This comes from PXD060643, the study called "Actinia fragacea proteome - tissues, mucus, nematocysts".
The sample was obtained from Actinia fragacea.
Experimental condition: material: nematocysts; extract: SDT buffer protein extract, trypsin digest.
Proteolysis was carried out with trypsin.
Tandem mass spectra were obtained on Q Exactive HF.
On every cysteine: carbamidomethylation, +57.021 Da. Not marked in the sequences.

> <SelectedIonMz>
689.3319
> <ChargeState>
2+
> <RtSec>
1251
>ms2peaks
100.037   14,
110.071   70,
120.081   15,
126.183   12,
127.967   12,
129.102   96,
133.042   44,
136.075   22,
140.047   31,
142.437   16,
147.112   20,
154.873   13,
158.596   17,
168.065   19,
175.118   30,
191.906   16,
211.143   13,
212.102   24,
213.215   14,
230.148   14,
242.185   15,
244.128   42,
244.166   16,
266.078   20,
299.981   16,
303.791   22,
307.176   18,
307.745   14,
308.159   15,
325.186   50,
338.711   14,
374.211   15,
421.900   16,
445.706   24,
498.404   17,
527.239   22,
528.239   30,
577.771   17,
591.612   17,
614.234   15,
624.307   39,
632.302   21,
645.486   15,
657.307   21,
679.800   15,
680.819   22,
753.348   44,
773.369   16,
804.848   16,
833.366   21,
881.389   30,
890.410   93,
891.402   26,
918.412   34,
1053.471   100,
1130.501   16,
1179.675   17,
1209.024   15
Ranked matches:
- NPIYHEAGSAYR | 99%
Monoisotopic mass: 1376.6473 Da | Precursor error: +1.4 ppm | Source protein: Protein phosphatase 1 regulatory subunit 7-like (LOC116304666, A0A6P8IW43) | Position in protein: 283-294 | Order not fixed by the main ion series: A7-Y11
Ions assigned:
immonium H 110.071
immonium Y 136.075
y1 175.118
b2 212.102
b3-H2O 307.176
b3-NH3 308.159
b3 325.186
y8++ 445.706
y9++ 527.239
y6 624.307
y11++ 632.302
precursor-NH3++ 680.819
y7 753.348
y8 890.410
y9 1053.471